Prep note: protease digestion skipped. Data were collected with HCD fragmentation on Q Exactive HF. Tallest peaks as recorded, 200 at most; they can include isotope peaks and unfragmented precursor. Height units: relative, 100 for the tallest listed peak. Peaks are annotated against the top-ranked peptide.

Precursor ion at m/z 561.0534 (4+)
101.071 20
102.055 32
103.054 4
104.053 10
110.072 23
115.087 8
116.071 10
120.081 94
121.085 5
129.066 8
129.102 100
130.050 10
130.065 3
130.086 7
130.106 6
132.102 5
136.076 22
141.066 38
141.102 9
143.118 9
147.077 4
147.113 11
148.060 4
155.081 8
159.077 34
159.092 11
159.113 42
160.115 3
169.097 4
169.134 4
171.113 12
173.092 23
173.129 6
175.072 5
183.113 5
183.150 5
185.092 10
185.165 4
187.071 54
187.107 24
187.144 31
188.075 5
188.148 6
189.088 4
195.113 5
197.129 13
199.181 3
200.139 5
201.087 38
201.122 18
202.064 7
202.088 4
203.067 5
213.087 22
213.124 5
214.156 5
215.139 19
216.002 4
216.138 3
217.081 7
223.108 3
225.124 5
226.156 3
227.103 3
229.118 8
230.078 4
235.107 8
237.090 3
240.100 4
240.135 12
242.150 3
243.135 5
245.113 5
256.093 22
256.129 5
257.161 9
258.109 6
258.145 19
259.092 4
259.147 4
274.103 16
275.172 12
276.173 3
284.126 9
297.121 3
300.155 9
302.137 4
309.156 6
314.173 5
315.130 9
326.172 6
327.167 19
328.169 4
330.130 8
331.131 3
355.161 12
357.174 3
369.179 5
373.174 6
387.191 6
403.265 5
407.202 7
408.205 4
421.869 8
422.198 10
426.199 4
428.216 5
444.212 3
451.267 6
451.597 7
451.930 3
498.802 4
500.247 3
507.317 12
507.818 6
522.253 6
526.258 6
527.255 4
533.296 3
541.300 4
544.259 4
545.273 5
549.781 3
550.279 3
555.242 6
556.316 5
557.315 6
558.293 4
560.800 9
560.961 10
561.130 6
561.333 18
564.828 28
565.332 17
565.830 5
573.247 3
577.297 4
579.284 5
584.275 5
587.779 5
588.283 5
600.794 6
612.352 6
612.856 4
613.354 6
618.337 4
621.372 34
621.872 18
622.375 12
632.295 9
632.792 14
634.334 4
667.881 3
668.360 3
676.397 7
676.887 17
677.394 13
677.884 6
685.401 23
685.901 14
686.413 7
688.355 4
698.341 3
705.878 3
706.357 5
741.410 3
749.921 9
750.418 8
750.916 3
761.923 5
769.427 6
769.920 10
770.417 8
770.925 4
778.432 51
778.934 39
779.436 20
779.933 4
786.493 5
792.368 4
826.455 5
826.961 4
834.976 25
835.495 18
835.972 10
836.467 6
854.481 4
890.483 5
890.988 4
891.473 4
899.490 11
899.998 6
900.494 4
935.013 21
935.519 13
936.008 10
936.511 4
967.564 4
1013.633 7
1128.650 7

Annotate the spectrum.
101.071,imm Q
102.055,imm E
129.102,y1-H2O
130.086,y1-NH3
147.113,y1
159.077,a2
187.071,b2
188.075,b2 13C
256.093,b3-H2O
257.161,y2-H2O
258.145,y2-NH3
259.147,y2-NH3 13C
274.103,b3
275.172,y2
276.173,y2 13C
284.126,internal DSV-H2O
297.121,internal GEQ-H2O
300.155,internal VAE
302.137,internal DSV
314.173,internal AEL
315.130,internal GEQ
355.161,b4-H2O
373.174,b4
387.191,internal SVAE
403.265,y3
426.199,b5-H2O
428.216,internal LGEQ
444.212,b5
498.802,y8-NH3²⁺
507.317,y8²⁺
507.818,y8²⁺ 13C
555.242,b6-H2O
556.316,y9-NH3²⁺
564.828,y9²⁺
565.332,y9²⁺ 13C
565.830,y9²⁺ 13C2
573.247,b6
621.372,y10²⁺
621.872,y10²⁺ 13C
622.375,y10²⁺ 13C2
676.397,y11-H2O²⁺
676.887,y11-NH3²⁺
677.394,y11-NH3²⁺ 13C
685.401,y11²⁺
685.901,y11²⁺ 13C
741.410,y12-NH3²⁺
749.921,y12²⁺
750.418,y12²⁺ 13C
750.916,y12²⁺ 13C2
769.427,y13-H2O²⁺
769.920,y13-NH3²⁺
770.417,y13-NH3²⁺ 13C
770.925,y13-NH3²⁺ 13C2
778.432,y13²⁺
778.934,y13²⁺ 13C
779.436,y13²⁺ 13C2
779.933,y13²⁺ 13C3
786.493,y6
826.455,y14-NH3²⁺
826.961,y14-NH3²⁺ 13C
834.976,y14²⁺
890.483,y15-H2O²⁺
890.988,y15-H2O²⁺ 13C
899.490,y15²⁺
899.998,y15²⁺ 13C
900.494,y15²⁺ 13C2
935.013,y16²⁺
935.519,y16²⁺ 13C
1128.650,y9

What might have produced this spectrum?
{"ADSVAELGEQIDNLQRVKQK": "99%"}